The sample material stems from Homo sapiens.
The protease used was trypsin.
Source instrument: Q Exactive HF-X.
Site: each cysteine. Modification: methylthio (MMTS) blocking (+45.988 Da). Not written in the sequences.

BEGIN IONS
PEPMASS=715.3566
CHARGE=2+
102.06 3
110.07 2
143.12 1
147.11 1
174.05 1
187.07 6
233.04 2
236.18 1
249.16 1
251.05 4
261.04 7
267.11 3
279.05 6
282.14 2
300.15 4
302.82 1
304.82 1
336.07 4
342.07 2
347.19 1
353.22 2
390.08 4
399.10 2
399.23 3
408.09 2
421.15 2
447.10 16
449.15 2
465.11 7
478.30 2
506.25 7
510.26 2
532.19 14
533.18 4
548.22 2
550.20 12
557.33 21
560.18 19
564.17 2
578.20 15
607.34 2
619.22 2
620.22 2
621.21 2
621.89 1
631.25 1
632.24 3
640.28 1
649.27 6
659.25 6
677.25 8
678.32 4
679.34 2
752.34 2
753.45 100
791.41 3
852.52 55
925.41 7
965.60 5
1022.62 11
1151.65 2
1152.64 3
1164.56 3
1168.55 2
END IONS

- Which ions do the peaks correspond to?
  147.11 is y1 +K | 347.19 is y3 +AE | 557.33 is y5 +PL | 753.45 is y7 +PV | 852.52 is y8 +V | 965.60 is y9 +I | 1022.62 is y10 +G | 279.05 is b2 +EC | 408.09 is b3 +E | 465.11 is b4 +G | 578.20 is b5 +I | 261.04 is b2-H2O | 390.08 is b3-H2O | 447.10 is b4-H2O | 560.18 is b5-H2O | 659.25 is b6-H2O | 102.06 is a1 | 251.05 is a2 | 550.20 is a5 | 187.07 is internal EG | 282.14 is internal EGI-H2O | 300.15 is internal EGI | 336.07 is internal CEG | 399.23 is internal EGIV | 449.15 is internal CEGI | 478.30 is internal PVPLA

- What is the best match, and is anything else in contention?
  {"ECEGIVPVPLAEK": "almost certain, 99%"}